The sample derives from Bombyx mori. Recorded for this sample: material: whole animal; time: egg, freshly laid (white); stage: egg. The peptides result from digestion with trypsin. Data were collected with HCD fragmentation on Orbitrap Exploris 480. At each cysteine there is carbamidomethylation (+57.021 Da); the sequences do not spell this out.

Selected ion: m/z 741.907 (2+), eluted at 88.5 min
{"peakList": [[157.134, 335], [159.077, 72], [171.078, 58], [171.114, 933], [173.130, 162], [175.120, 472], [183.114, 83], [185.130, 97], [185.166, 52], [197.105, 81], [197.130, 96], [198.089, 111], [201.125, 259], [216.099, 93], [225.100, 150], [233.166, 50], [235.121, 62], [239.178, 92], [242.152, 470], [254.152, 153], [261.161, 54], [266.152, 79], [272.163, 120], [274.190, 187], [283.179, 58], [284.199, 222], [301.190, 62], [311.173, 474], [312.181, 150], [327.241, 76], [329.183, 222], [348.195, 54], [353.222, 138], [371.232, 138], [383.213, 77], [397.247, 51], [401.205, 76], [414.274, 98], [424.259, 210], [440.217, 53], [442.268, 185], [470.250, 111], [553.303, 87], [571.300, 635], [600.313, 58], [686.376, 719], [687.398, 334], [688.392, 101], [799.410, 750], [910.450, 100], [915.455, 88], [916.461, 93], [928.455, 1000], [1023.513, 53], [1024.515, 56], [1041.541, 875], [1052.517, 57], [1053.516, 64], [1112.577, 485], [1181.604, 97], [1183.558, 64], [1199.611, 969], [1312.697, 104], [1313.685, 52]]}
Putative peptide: GLISALQ(+0.98)LDTSAHR
Match confidence: 99%
Modified residues: deamidation on Q7
Elemental formula: C63H107N19O22
Calculated mass: 1481.7838 Da
Explained intensity: 68%
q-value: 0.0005
Measured neutral mass: 1481.799 Da
Labelled peaks:
m/z 157.134: int. AL-28
m/z 159.077: int. SA
m/z 171.114: b2
m/z 173.130: int. IS-28
m/z 175.120: y1
m/z 183.114: int. IS-18
m/z 185.130: int. AL
m/z 201.125: int. IS
m/z 254.152: int. ISA-18
m/z 272.163: int. ISA
m/z 284.199: b3
m/z 312.181: y2
m/z 353.222: b4-18
m/z 371.232: b4
m/z 383.213: y3
m/z 401.205: int. SALQ(+0.98)
m/z 414.274: a5
m/z 424.259: b5-18
m/z 442.268: b5
m/z 470.250: y4
m/z 571.300: y5
m/z 600.313: y11^2
m/z 799.410: y7
m/z 910.450: y8-18
m/z 928.455: y8
m/z 1024.515: y9-17
m/z 1041.541: y9
m/z 1112.577: y10
m/z 1181.604: y11-18
m/z 1199.611: y11
m/z 1312.697: y12